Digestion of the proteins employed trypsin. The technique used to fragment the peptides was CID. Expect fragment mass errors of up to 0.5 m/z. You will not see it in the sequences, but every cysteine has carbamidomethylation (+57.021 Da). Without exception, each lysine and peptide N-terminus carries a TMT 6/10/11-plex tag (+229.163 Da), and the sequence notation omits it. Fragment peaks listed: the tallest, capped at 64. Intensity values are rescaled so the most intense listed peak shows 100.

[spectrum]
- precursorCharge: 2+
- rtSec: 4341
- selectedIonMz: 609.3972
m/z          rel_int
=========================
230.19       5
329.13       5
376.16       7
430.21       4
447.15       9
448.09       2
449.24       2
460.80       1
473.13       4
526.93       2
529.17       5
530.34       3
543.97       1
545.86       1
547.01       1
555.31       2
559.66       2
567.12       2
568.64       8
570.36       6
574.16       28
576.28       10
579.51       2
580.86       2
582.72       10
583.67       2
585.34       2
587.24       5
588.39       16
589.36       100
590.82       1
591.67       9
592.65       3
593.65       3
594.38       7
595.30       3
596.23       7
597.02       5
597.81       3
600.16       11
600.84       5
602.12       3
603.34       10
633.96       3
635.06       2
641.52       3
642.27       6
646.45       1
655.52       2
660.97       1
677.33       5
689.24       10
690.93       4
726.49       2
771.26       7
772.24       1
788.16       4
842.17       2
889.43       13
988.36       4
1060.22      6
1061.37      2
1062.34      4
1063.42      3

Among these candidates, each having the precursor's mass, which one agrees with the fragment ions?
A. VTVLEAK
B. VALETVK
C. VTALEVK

The answer is A, VTVLEAK.

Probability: 0.98
Marked peaks: b1+ (329.13), y1+ (376.16), y2+ (447.15), y2+ M+1 (448.09), b3+ (529.17), y3+ (576.28), p-H2O++ (600.16), b4+ (642.27), y4+ (689.24), y6+ (889.43)